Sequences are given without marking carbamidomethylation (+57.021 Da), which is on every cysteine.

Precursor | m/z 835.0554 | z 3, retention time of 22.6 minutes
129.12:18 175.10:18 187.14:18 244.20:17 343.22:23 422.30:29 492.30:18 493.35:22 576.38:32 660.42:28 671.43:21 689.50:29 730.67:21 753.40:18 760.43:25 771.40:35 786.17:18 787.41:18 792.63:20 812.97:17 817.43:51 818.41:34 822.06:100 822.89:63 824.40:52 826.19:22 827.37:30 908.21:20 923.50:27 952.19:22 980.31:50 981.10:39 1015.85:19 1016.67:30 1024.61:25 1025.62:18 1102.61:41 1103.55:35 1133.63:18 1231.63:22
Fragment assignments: 175.10 = y1 +R; 660.42 = y6; 1102.61 = y11; 822.06 = y16++; 908.21 = y18++ +GD; 980.31 = y20++ +GS; 1015.85 = y21++ +A; 689.50 = b8; 812.97 = y16-H2O++; 187.14 = a2 or b4++; 1103.55 = y11 M+1
Likeliest peptide: VDSATAGSGDPSEVKGGEQAPEGTTR (probable, 90%)
Modified residues: none
Formula: C100H163N31O44
Cleavages seen: 7 of 25
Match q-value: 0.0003

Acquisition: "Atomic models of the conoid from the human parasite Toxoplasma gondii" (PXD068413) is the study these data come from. This sample is of Toxoplasma gondii origin. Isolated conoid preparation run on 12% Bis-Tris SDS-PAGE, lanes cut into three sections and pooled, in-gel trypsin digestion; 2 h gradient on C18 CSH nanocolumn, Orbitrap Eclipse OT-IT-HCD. Protein digestion was performed with trypsin. Instrument = Orbitrap Eclipse. Fragment tolerance: 0.5 m/z.